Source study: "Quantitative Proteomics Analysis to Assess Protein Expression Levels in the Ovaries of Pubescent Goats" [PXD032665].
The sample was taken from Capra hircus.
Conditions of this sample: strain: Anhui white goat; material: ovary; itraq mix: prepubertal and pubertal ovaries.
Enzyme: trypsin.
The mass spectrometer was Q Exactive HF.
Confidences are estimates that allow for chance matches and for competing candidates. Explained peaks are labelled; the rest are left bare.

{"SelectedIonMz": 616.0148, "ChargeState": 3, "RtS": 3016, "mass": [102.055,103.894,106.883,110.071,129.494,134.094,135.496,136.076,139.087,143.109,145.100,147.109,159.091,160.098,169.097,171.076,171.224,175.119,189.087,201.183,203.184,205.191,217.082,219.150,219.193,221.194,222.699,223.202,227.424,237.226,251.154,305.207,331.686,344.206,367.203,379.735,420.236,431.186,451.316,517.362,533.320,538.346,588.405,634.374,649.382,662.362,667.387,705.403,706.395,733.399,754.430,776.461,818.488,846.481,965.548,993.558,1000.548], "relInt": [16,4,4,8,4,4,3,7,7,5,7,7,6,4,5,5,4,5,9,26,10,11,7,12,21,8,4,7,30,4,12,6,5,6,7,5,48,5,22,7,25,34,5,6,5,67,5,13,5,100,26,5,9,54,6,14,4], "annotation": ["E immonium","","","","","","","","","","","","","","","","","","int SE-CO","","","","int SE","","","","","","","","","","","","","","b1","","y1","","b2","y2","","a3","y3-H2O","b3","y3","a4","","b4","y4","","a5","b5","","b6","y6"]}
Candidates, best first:
1. (itraq8)-DIEALFVSESK(itraq8) | high
Molecular formula: C69[13C]14H136N18[15N]2O26
Intensity explained: 61%
Backbone bonds with an ion: 10 of 10